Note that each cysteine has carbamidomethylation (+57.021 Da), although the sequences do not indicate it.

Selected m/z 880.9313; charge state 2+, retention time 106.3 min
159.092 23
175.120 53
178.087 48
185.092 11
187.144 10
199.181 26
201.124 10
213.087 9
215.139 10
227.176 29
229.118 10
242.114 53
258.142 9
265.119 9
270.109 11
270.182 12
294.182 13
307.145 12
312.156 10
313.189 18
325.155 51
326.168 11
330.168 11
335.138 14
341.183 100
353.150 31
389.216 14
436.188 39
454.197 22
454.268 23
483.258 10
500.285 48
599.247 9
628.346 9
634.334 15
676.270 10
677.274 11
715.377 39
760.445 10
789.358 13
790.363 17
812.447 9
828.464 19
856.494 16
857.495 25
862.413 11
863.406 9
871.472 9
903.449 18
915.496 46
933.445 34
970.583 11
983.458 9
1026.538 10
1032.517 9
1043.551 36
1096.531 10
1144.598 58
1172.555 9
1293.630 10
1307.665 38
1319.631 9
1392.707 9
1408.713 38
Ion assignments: y1 175.120, a2 185.092, b2 213.087, a3 242.114, b3 270.109, y6 634.334, y9 933.445, y10 1032.517, y12 1293.630, y13 1392.707
Shortlist:
#1 PDGVVNFVPSDGPTFGR	fair
Measured neutral mass: 1759.848 Da

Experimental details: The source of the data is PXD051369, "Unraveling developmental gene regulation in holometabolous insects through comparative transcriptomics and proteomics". Sample from Bombyx mori. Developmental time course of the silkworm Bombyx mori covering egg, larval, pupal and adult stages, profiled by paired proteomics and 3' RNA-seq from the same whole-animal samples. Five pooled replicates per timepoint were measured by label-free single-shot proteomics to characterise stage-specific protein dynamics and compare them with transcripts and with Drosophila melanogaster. Sample details: material: whole animal; time: pupa, day 3 post-pupation; stage: pupa. Digestion protease: trypsin. Mass spectrometer Orbitrap Exploris 480, fragmentation HCD.